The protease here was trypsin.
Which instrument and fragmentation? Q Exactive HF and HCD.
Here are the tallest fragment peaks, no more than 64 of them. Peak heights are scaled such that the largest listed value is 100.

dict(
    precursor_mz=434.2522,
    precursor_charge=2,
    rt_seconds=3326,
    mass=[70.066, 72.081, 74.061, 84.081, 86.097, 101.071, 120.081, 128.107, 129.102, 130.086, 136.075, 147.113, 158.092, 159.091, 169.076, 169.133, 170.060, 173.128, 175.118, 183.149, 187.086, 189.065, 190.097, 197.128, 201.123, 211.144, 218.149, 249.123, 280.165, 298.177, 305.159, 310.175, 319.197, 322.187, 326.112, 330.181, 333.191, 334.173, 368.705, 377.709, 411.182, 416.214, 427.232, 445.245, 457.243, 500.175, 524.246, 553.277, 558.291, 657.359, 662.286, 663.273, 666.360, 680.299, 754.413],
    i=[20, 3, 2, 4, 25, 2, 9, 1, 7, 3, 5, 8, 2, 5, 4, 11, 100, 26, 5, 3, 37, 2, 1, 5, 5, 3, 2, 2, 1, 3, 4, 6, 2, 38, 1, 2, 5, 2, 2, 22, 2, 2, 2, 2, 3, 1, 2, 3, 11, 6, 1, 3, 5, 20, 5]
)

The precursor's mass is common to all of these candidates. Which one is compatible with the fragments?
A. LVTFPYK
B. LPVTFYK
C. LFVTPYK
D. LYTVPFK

Answer: B
Matched fragment ions of the b and y series: 4 for A, 8 for B, 4 for C and 3 for D.

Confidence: very strong, 99%
Peaks accounted for:
imm. P	70.066
imm. V	72.081
imm. T	74.061
imm. K-NH3	84.081
imm. L/I	86.097
imm. F	120.081
y1-H2O	129.102
y1-NH3	130.086
imm. Y	136.075
y1	147.113
a2	183.149
b2	211.144
internal PVT-H2O	280.165
internal PVT	298.177
y2	310.175
y6-H2O++	368.705
y6++	377.709
internal PVTF	445.245
y3	457.243
y4	558.291
y5	657.359
y6	754.413